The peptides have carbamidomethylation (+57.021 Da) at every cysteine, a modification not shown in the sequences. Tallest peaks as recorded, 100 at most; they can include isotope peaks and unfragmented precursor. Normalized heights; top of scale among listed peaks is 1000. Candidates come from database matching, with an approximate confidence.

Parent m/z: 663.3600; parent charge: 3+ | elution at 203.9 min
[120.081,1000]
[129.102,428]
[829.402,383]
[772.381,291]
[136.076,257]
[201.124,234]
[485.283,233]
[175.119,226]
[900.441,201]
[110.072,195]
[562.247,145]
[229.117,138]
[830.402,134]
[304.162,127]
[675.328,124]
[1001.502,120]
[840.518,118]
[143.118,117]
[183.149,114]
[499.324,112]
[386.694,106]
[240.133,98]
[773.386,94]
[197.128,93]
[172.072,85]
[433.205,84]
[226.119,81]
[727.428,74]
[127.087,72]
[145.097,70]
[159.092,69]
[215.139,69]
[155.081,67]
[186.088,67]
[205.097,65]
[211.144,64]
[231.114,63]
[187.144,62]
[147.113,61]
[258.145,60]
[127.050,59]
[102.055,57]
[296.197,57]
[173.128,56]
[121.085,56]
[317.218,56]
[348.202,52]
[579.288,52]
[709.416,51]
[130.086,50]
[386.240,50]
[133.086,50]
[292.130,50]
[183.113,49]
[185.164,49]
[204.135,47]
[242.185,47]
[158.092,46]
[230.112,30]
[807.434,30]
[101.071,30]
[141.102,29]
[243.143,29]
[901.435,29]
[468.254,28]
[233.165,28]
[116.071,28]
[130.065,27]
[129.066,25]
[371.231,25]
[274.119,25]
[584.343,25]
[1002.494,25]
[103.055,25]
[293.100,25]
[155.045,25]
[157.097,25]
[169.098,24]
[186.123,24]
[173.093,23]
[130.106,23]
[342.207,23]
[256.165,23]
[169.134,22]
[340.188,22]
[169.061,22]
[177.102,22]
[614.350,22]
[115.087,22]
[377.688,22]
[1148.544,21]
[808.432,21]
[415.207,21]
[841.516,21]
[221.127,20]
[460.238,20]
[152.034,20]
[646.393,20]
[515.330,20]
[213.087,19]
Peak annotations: [(175.12, "y1 +R"), (304.16, "y2 +E"), (433.21, "y3 +E"), (562.25, "y4 +E"), (675.33, "y5 +L"), (772.38, "y6 +P"), (386.69, "y6++"), (829.40, "y7 +G"), (415.21, "y7++"), (900.44, "y8 +A"), (1001.50, "y9 +T"), (1148.54, "y10 +F"), (229.12, "b2 +DL"), (342.21, "b3 +L"), (614.35, "b6 +KGS"), (727.43, "b7 +L"), (840.52, "b8 +L"), (158.09, "y1-NH3"), (377.69, "y6-H2O++"), (709.42, "b7-H2O"), (201.12, "a2"), (101.07, "internal-AG-CO"), (127.09, "internal-GP-CO"), (129.07, "internal-AG"), (145.10, "internal-TA-CO"), (155.08, "internal-GP"), (173.09, "internal-TA"), (183.15, "internal-PL-CO"), (186.12, "internal-KG"), (211.14, "internal-PL"), (226.12, "internal-AGP"), (230.11, "internal-TAG"), (240.13, "internal-GSL-H2O"), (242.19, "internal-LK"), (258.15, "internal-GSL"), (340.19, "internal-PLE"), (371.23, "internal-GSLL"), (386.24, "internal-LKGS"), (102.06, "imm. E"), (120.08, "imm. F"), (121.09, "imm. F 13C"), (773.39, "y6 13C"), (830.40, "y7 13C"), (841.52, "b8 13C")]
ID: DLLKGSLLFTAGPLEEER (0.99)
Calculated mass: 1987.0626 Da | Precursor error: -2.2 ppm | Intensity explained: 59% | Bonds covered: 14 of 17 | From protein: Biliverdin reductase A (BLVRA, P53004) | Location: 144-161 | Taxon: Homo sapiens | Neutral mass: 1987.058 Da | Order not shown by the fragments: D1-L2, K4-S6

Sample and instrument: The sample comes from Homo sapiens. Sample conditions: material: peripheral blood mononuclear cells; treatment: inflammatory stimulation; extract: cytoplasmic protein fraction; method: Q Exactive, shotgun LC-MS/MS. The protease here was trypsin. The data were collected using HCD fragmentation.